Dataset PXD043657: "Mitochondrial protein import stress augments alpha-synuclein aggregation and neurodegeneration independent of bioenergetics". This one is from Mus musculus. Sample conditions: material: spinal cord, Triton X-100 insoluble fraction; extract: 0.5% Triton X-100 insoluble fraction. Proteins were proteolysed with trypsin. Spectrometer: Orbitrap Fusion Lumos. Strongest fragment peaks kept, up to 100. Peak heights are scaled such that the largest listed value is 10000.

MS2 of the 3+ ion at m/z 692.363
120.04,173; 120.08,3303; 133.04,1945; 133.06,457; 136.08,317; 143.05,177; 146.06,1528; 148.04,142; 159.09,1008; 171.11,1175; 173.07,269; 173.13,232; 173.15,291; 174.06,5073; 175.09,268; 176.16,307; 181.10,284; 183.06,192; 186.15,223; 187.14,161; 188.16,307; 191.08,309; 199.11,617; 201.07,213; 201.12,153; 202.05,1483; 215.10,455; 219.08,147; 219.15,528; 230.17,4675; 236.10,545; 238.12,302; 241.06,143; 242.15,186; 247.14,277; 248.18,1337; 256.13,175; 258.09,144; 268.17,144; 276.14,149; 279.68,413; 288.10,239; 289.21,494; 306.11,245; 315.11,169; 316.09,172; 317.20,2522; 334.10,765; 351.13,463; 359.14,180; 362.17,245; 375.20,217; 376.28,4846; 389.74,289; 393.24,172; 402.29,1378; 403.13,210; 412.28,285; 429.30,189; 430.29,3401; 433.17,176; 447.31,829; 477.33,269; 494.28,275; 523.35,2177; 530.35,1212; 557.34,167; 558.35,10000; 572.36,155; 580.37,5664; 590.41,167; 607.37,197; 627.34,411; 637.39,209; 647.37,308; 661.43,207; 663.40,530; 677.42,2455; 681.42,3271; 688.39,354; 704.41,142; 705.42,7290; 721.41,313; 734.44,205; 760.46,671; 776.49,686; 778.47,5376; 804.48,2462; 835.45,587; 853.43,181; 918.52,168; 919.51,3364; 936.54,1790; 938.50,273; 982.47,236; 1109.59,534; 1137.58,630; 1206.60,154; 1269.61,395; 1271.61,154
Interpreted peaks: 120.08 (immonium F) | 133.04 (immonium C(cam)) | 159.09 (immonium W) | 171.11 (internal PT-CO) | 181.10 (internal PT-H2O) | 199.11 (internal PT) | 215.10 (internal VD) | 219.15 (internal FV-CO) | 230.17 (intact tag) | 238.12 (internal PTG-H2O) | 242.15 (internal IQ) | 247.14 (internal FV) | 256.13 (internal PTG) | 258.09 (internal C[+57.0215]P) | 276.14 (internal QF) | 289.21 (a_1) | 306.11 (internal DW[+31.9898]-CO) | 317.20 (b_1) | 334.10 (internal DW[+31.9898]) | 359.14 (internal C[+57.0215]PT) | 362.17 (internal FVD) | 375.20 (internal QFV) | 376.28 (y_1) | 389.74 (y_5++) | 402.29 (a_2) | 412.28 (b_2-H2O) | 430.29 (b_2) | 433.17 (internal VDW[+31.9898]) | 523.35 (y_2) | 530.35 (a_3) | 558.35 (b_3) | 580.37 (y_3) | 663.40 (y_4-H2O) | 677.42 (a_4) | 681.42 (y_4) | 688.39 (b_4-NH3) | 705.42 (b_4) | 760.46 (y_5-H2O) | 776.49 (a_5) | 778.47 (y_5) | 804.48 (b_5) | 919.51 (b_6) | 938.50 (y_6) | 1109.59 (a_7) | 1137.58 (b_7) | 1271.61 (y_8)
Top hit: [+229.1629]-SIQFVDW[+31.9898]C[+57.0215]PTGFK[+229.1629], 90%
PTMs: a TMT 6/10/11-plex tag on the N-terminus, dioxidation on W7, carbamidomethylation on C8 and a TMT 6/10/11-plex tag on K13 | Formula: C90[13C]8H145N19[15N]2O26S | Calculated mass: 2074.0599 Da | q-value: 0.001 | Precursor neutral mass: 2074.067 Da